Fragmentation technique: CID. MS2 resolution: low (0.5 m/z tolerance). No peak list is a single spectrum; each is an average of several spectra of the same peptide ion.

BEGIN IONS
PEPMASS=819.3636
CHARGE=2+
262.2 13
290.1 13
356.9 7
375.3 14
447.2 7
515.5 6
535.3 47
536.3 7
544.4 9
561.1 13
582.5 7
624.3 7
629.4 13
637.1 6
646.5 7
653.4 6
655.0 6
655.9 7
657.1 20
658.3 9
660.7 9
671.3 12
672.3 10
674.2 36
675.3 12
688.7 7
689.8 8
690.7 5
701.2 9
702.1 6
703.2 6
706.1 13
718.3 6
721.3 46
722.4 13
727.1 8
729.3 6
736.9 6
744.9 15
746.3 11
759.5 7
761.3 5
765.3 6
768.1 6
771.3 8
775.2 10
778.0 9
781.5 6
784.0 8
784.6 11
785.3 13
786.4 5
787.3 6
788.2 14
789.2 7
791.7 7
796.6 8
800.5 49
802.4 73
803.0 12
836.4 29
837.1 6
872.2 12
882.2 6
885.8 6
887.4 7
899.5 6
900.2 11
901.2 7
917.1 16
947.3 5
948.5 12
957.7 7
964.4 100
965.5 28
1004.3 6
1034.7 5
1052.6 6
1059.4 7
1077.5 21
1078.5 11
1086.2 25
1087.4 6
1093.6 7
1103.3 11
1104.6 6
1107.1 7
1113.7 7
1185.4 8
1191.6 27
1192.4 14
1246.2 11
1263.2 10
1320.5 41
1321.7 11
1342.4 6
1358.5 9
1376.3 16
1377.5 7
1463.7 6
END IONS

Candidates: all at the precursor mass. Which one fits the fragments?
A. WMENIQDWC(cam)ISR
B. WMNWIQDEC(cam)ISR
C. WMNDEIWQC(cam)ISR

Which one? A, WMENIQDWC(cam)ISR. Count of matched b and y ions: 19 for A, 9 for B and 10 for C.

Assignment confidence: 0.99
Annotation: y2 = 262.2, y3 = 375.3, y4 = 535.3, y5 = 721.3, y6 = 836.4, y7 = 964.4, y8 = 1077.5, y9 = 1191.6, y10 = 1320.5, y10²⁺ = 660.7, b3 = 447.2, b4 = 561.1, b5 = 674.2, b6 = 802.4, b8 = 1103.3, b11 = 1463.7, y7-NH3 = 947.3, y8-H2O = 1059.4, b5-NH3 = 657.1, b6-NH3 = 785.3, b7-NH3 = 900.2, b10-H2O = 1358.5, a2 = 290.1, y4+i = 536.3, b5+i = 675.3, y5+i = 722.4, b6-NH3+i = 786.4, b7-NH3+i = 901.2, y7+i = 965.5, y8+i = 1078.5, y9+i = 1192.4, y10+i = 1321.7